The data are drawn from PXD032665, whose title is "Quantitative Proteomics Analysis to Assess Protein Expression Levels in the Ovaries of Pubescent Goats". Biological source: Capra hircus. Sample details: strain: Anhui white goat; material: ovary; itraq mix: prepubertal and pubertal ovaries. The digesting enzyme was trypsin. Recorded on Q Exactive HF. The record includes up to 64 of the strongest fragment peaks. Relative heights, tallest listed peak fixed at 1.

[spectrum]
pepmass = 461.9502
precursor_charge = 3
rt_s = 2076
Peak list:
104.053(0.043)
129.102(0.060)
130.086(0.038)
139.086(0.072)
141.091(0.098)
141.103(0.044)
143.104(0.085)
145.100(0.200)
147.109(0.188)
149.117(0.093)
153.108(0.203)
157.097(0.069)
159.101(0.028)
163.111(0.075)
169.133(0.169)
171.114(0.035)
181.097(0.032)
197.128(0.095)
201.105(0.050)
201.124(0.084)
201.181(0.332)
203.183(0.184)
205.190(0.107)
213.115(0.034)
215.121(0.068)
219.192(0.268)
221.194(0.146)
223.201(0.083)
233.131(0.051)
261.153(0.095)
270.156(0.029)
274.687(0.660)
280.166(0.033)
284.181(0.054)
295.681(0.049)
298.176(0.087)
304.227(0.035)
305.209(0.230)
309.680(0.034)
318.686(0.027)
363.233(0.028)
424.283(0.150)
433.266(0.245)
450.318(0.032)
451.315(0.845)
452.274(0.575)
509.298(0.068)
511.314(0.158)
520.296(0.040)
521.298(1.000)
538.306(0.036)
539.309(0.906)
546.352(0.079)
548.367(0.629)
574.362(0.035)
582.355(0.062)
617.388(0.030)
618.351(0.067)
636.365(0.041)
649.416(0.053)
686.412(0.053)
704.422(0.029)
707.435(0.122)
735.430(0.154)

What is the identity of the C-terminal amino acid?
Lysine, symbol K.

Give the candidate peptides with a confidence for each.
[iTRAQ8plex]-FSPVTPK[iTRAQ8plex] (99%)

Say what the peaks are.
451.315 [y1], 548.367 [y2], 274.687 [y2++], 649.416 [y3], 452.274 [b1], 539.309 [b2], 636.365 [b3], 735.430 [b4], 521.298 [b2-H2O], 618.351 [b3-H2O], 424.283 [a1], 511.314 [a2], 707.435 [a4], 169.133 [internal PV-CO], 197.128 [internal PV], 201.124 [internal VT], 280.166 [internal PVT-H2O], 298.176 [internal PVT], 305.209 [cleaved tag]

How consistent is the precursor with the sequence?
Taking 461.9534 as the calculated m/z, the error equals -6.9 ppm.

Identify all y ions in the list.
y1, y2 and y3.